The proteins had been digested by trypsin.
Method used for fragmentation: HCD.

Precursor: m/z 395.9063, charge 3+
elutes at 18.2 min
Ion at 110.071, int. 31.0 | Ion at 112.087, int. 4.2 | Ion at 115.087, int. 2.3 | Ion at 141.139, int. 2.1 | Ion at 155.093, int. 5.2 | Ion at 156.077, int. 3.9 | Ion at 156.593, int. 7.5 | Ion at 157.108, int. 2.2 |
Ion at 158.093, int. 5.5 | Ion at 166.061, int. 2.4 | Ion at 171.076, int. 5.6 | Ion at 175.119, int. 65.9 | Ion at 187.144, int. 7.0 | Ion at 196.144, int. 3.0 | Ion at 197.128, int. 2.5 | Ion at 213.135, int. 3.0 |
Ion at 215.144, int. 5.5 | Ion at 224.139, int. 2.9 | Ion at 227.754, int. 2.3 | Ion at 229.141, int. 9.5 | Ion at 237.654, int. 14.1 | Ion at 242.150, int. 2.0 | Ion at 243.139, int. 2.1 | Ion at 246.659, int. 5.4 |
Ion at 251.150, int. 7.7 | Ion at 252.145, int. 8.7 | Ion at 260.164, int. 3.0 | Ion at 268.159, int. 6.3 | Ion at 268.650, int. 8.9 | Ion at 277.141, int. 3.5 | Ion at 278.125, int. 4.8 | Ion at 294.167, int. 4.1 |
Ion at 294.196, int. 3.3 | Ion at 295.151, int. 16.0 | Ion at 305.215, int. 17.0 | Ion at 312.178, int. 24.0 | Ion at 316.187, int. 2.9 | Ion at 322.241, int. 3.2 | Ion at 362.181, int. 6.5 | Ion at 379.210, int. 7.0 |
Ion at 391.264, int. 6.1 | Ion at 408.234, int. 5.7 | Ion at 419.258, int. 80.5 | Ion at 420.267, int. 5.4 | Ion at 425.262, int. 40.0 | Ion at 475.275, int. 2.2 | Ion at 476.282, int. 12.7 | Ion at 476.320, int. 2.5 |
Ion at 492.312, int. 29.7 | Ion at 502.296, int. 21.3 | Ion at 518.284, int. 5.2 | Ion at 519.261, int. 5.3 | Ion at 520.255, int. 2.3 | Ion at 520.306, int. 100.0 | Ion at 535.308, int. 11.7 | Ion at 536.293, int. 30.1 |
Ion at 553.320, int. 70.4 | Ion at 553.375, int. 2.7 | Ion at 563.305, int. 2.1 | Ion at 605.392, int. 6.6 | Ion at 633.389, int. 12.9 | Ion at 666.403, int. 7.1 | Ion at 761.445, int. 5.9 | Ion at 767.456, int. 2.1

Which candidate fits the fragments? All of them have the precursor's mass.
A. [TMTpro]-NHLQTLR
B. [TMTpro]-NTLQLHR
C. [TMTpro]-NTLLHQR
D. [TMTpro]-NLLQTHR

(B)
Matching the b and y ions to the spectrum gives 3 for A, 12 for B, 7 for C and 5 for D.

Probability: 99%
Ion assignments: 175.119 = y1 | 312.178 = y2 | 156.593 = y2^2+ | 425.262 = y3 | 213.135 = y3^2+ | 553.320 = y4 | 666.403 = y5 | 767.456 = y6 | 419.258 = b1 | 520.306 = b2 | 633.389 = b3 | 761.445 = b4 | 157.108 = y1-H2O | 158.093 = y1-NH3 | 294.167 = y2-H2O | 295.151 = y2-NH3 | 408.234 = y3-NH3 | 535.308 = y4-H2O | 536.293 = y4-NH3 | 268.650 = y4-NH3^2+ | 502.296 = b2-H2O | 391.264 = a1 | 492.312 = a2 | 605.392 = a3 | 242.150 = internal LQ | 251.150 = internal LH | 379.210 = internal QLH | 110.071 = imm H | 112.087 = imm R-NH3 | 305.215 = intact tag